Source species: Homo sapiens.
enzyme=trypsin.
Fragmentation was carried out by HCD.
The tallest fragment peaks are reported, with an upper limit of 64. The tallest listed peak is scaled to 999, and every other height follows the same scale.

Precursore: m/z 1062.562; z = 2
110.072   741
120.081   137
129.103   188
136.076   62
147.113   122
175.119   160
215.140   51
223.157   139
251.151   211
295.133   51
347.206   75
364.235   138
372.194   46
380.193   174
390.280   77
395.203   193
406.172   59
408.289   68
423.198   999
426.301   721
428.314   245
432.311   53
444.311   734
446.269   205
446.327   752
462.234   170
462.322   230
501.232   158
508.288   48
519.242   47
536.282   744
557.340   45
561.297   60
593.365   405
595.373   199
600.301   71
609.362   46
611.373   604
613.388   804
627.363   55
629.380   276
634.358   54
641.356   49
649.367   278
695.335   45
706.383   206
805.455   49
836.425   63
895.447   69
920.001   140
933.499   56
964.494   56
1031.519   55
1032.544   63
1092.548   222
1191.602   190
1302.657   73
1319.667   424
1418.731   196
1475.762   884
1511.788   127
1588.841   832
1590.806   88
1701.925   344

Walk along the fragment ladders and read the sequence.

Taking the precursor at m/z 1062.562 with its charge of 2+, we get a neutral mass of 2123.109 Da.

y series, read from the C-terminus, starting from water plus a proton (19.018):
y1 175.119: +156.101 = R
y3 347.206: +172.087 = a gap that may be A + T (this step gives no order)
y4 446.269: +99.063 = V
y5 561.297: +115.028 = D
y7 836.425: +275.128 = a gap that may be F + Q, or K + M(+15.99) (this step gives no order)
y8 964.494: +128.069 = Q
y9 1092.548: +128.054 = Q
y10 1191.602: +99.054 = V
y11 1319.667: +128.065 = Q
y12 1418.731: +99.064 = V
y13 1475.762: +57.031 = G
y14 1588.841: +113.079 = L/I
y15 1701.925: +113.084 = L/I
Step from the last y ion to MH+: 422.19 = a stretch of undetermined residues

b fragments, read from the N-terminus, starting with one proton (1.007):
b 423.198: +422.191 = a stretch of undetermined residues
b 536.282: +113.084 = L/I
b 649.367: +113.085 = L/I
b 706.383: +57.016 = G
b 805.455: +99.072 = V
b 933.499: +128.044 = Q

These singly charged ions give only part of the sequence: <422.191>LLGVQVQQ<275.128>DV<172.087>R. L = Leu or Ile.

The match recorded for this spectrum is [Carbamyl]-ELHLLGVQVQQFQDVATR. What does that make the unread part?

422.191 = [Carbamyl]-ELH (calculated 422.191)
275.128 = FQ (calculated 275.127)
172.087 = AT (calculated 172.085)
Calculated mass 2123.112 Da; observed 2123.109 Da.

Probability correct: 99%
Fragment matches: y1 at 175.119, y3 at 347.206, y4 at 446.269, y5 at 561.297, y7 at 836.425, y8 at 964.494, y9 at 1092.548, y10 at 1191.602, y11 at 1319.667, y12 at 1418.731, y13 at 1475.762, y14 at 1588.841, y15 at 1701.925, y16^2 at 920.001, b3 at 423.198, b4 at 536.282, b5 at 649.367, b6 at 706.383, b7 at 805.455, b8 at 933.499, y11-NH3 at 1302.657, b9-NH3^2 at 508.288, a3 at 395.203, int(LH-CO) at 223.157, int(LH) at 251.151, int(LHL) at 364.235, immonium H at 110.072, immonium F at 120.081